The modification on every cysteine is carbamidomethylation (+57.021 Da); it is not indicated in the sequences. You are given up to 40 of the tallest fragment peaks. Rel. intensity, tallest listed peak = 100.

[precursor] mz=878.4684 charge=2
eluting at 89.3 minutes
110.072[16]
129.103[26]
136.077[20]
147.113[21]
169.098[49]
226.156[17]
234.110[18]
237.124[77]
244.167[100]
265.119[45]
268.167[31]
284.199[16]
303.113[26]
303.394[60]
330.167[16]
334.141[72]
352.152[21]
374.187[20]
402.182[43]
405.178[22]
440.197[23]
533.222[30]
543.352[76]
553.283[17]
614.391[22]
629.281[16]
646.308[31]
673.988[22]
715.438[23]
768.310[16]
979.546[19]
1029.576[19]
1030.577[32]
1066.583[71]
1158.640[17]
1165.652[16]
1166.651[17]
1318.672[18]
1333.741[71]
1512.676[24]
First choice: TYSAPAVSTYTAPVVTK
Probability correct: 99%
Modified residues: none | Molecular formula: C80H126N18O26 | Explained intensity: 54% | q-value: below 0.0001 | Organism: Drosophila melanogaster | Residues the ladder does not order: T1-Y2, P5-A6, T9-Y10, P13-T16
Annotation: y1-H2O = 129.10 | Y immonium = 136.08 | y1 = 147.11 | int AP = 169.10 | a2 = 237.12 | b2 = 265.12 | int PAV = 268.17 | b3-H2O = 334.14 | b3 = 352.15 | b4-H2O = 405.18 | y5 = 543.35 | y6 = 614.39 | y7 = 715.44 | y9 = 979.55 | y10 = 1066.58 | y11 = 1165.65 | y11 iso1 = 1166.65 | y13 = 1333.74

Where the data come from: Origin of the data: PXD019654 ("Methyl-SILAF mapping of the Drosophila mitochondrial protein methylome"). The sample was taken from Drosophila melanogaster. The protein sample was treated with trypsin for digestion. The fragmentation method was HCD.